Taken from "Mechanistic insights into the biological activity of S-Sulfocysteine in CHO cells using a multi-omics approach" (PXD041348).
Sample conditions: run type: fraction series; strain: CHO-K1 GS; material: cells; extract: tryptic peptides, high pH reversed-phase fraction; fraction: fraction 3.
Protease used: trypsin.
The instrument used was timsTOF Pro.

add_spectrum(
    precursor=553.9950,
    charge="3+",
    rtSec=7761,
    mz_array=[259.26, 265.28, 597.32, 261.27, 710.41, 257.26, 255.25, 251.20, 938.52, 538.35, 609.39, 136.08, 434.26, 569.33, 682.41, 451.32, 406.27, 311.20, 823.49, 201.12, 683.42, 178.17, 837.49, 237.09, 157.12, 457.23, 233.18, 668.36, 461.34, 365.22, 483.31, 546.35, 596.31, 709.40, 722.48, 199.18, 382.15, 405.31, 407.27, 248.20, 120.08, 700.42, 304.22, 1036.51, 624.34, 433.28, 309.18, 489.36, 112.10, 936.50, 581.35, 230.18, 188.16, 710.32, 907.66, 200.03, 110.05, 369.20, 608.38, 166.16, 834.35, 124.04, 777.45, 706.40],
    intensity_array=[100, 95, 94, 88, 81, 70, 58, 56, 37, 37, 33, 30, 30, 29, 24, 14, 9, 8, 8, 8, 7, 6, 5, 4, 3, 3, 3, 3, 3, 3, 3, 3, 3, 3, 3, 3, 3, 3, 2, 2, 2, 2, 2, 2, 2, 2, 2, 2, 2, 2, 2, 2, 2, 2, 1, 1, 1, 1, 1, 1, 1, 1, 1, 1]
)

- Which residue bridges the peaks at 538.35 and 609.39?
  Measured gap 71.04 versus residue mass 71.04: a match to alanine (A).

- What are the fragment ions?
  451.32  y1 +K[+304.2071]
538.35  y2 +S
609.39  y3 +A
722.48  y4 +L
837.49  y5 +D
434.26  b1 +[+304.2071]-E
597.32  b2 +Y
710.41  b3 +L
823.49  b4 +I
938.52  b5 +D
406.27  a1
569.33  a2
682.41  a3
136.08  imm Y

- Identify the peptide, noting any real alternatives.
  [+304.2071]-EYLIDLASK[+304.2071], 99%